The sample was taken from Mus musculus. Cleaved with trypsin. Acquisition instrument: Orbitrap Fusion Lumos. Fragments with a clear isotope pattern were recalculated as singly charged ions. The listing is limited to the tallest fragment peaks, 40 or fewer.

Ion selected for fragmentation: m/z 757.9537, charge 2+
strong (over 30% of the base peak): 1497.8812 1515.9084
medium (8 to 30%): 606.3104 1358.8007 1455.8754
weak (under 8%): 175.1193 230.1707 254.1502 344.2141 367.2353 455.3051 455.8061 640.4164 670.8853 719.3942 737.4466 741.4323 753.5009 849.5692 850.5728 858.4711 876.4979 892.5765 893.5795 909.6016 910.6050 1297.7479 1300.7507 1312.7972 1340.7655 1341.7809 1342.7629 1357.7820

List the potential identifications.
(+229.16)-NFDLRPGVIVR
Probability correct: 0.99

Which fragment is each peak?
y1 (175.1193), y6 (640.4164), y8 (909.6016), y8²⁺ (455.3051), b1 (344.2141), b3 (606.3104), b4 (719.3942), y8-NH3 (892.5765), b5-NH3 (858.4711), whole tag (230.1707), y8-NH3 M+1 (893.5795), y8 M+1 (910.6050)

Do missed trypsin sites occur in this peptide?
Zero missed sites.

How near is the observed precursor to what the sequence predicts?
The mass error is -0.2 ppm, as the calculated m/z is 757.9539.

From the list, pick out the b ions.
b1, b3 and b4.